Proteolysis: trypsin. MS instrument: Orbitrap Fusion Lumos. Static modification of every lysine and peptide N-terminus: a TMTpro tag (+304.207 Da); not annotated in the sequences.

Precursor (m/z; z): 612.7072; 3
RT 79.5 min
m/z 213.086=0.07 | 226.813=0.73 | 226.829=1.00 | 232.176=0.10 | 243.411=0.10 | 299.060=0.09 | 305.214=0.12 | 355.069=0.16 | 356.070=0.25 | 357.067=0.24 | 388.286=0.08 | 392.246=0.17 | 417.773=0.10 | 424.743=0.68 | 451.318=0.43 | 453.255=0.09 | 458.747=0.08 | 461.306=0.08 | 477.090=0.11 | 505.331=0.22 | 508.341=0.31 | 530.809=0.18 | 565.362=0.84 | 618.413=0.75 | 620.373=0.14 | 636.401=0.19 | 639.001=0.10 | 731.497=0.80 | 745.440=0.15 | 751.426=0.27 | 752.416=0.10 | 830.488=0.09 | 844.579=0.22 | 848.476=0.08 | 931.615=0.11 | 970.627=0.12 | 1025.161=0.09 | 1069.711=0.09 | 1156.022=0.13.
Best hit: SILLLSGPN(+0.98)AGGK
Est. probability: 0.99
Calculated mass: 1835.1013 Da
Mass error: -0.9 ppm
Intensity explained: 57%
Bond coverage: 12 of 12
Precursor neutral mass: 1835.100 Da
Residues whose order the peaks leave open: none
Annotation: 213.086 PN(+0.98) internal, 305.214 tag ion, 392.246 b1+, 424.743 y6++, 451.318 y1+, 453.255 y7++, 505.331 b2+, 508.341 y2+, 565.362 y3+, 618.413 b3+, 636.401 y4+, 731.497 b4+, 751.426 y5+, 844.579 b5+, 848.476 y6+, 931.615 b6+, 970.627 b7-H2O+